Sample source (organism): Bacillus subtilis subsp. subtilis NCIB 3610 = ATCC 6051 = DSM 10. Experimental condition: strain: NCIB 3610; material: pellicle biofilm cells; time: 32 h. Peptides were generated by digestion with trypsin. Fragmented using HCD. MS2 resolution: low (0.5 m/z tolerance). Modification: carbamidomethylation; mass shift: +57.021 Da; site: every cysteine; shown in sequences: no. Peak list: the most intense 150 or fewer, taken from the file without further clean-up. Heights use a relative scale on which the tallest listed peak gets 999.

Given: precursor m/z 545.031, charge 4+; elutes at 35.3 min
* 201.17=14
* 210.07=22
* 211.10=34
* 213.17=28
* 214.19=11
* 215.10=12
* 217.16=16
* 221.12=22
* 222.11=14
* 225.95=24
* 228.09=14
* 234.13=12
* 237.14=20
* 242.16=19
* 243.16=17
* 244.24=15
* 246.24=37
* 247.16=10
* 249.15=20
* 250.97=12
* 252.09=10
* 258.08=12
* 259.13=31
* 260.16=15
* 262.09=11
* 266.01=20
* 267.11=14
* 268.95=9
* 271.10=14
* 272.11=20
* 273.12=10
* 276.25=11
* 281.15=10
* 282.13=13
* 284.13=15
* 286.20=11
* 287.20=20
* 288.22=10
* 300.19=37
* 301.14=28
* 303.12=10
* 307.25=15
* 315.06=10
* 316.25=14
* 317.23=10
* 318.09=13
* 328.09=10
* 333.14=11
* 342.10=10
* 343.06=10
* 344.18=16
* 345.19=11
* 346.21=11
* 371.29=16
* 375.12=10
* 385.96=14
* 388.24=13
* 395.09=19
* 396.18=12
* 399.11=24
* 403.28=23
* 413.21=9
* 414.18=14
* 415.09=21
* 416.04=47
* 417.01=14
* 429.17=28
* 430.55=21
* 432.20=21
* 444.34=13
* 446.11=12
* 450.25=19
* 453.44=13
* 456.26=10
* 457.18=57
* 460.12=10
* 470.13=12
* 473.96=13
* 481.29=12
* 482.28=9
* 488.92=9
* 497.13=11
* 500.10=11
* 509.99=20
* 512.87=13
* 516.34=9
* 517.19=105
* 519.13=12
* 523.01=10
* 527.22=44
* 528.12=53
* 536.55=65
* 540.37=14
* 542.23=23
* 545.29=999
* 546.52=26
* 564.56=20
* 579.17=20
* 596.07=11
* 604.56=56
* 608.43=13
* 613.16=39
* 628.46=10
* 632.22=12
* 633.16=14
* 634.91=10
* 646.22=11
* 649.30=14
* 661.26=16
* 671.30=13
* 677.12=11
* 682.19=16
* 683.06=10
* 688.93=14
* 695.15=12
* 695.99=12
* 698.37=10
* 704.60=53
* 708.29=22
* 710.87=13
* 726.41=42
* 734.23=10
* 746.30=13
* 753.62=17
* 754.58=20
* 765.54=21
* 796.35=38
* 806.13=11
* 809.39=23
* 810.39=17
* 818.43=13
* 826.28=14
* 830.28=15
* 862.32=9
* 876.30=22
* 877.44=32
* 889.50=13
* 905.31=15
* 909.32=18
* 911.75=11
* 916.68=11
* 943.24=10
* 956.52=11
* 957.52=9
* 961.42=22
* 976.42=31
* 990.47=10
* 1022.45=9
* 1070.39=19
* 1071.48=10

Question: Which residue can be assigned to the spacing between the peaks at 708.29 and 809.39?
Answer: The separation is 101.10, consistent with threonine (T) at residue mass 101.05.

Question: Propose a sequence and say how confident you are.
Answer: IKNGEEVSLHNFTEEFKR, 99%

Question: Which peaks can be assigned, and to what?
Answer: 242.16 (b2); 303.12 (y2); 413.21 (b4); 450.25 (y3); 457.18 (b12+++); 542.23 (b5); 604.56 (y9++); 671.30 (b6); 704.60 (y11++); 708.29 (y5); 726.41 (b13-H2O++); 809.39 (y6); 818.43 (y13++); 956.52 (y7); 1070.39 (y8); 1071.48 (y8 M+1)

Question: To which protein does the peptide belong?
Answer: Uncharacterized protein YqxJ (yqxJ, P24809), residues 65 to 82.

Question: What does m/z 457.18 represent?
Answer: The peak at m/z 457.18 is the ion b12+++, which here means the first 12 residues (IKNGEEVSLHNF), charge 3+.

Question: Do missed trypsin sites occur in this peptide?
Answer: Yes: after K2 and K17 (2 in all).

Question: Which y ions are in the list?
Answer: y2, y3, y5, y6, y7, y8, y9, y11 and y13.